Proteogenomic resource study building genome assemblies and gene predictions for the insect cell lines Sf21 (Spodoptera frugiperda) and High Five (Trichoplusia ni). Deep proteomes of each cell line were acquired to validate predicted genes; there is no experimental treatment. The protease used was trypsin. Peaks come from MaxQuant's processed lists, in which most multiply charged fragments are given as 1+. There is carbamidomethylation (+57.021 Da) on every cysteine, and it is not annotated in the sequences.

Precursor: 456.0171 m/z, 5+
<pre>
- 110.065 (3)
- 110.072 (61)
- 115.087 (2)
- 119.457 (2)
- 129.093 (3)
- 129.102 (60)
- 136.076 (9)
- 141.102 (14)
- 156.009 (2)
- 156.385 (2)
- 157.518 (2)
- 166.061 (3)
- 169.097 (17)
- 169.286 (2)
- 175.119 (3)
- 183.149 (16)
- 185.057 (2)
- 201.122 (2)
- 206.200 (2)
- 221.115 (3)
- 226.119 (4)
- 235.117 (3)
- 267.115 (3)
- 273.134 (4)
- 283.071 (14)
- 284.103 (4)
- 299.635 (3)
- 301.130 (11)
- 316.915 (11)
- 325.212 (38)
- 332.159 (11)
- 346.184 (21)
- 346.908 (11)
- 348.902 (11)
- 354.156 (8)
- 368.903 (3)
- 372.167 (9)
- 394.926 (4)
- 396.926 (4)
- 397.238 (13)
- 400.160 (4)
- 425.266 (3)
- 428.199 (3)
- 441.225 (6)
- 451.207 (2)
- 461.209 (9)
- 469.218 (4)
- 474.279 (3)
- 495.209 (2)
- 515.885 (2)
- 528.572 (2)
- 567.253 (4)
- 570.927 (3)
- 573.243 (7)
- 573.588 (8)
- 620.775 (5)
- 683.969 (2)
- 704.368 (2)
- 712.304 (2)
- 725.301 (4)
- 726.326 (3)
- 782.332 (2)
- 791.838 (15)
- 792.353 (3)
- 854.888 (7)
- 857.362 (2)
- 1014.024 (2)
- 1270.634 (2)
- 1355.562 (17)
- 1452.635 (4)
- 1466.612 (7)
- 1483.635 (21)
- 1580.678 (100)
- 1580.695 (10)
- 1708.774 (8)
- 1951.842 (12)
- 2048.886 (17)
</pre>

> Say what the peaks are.
y1+ 175.119
y3+ 346.184
y4+ 461.209
y5++ 299.635
y10++ 620.775
y11+ 1355.562
y12+ 1483.635
y12+++ 495.209
y13+ 1580.678
y14+++ 573.243
y16+ 1951.842
y17+ 2048.886
y12-NH3+ 1466.612
y13-NH3++ 782.332
int. PA-CO 141.102
int. PA 169.097
int. PQ 226.119
int. HP 235.117
int. YH-CO 273.134
int. YH 301.130
int. PAY 332.159
int. AYH 372.167
int. PAYH 469.218
H immonium 110.072
Y immonium 136.076

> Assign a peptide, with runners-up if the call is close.
KVPAYHPQDNNREEHDNGR (prob. 99%)

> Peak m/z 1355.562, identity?
m/z 1355.562 is y11+: the last 11 residues (DNNREEHDNGR), charge 1+.

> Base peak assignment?
The ion y13+ accounts for m/z 1580.678: the last 13 residues (PQDNNREEHDNGR), charge 1+.

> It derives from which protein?
SFRICE_011764 (SFRICE_011764, A0A2H1VI69, Spodoptera frugiperda), residues 533 to 551 (not unique: other genes encoding it, 1).

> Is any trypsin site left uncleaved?
Missed sites: 2, after K1 and R12.